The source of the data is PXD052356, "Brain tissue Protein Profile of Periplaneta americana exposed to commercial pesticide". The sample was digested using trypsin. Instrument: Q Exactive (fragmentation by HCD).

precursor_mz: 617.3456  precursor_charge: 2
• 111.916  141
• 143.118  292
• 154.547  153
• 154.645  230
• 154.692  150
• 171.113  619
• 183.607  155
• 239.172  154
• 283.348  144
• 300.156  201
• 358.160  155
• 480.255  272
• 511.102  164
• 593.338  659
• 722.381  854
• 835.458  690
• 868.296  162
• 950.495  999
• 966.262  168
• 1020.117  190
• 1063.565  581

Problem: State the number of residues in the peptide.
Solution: Length: 11 residues.

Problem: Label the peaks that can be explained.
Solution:
mz,ion
480.255,y4
593.338,y5 +I
722.381,y6 +E
835.458,y7 +L
950.495,y8 +D
1063.565,y9 +L
171.113,b2 +VA
143.118,a2
300.156,int ALD
358.160,int DLE

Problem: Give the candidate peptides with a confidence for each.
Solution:
- VALDLEIAAYR (0.99)

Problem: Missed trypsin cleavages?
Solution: None were missed.

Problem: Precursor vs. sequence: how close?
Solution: The deviation from the calculated m/z of 617.3455 is +0.1 ppm.

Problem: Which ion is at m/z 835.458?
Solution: The identity of the m/z 835.458 peak is y7: the last 7 residues (LEIAAYR), charge 1+.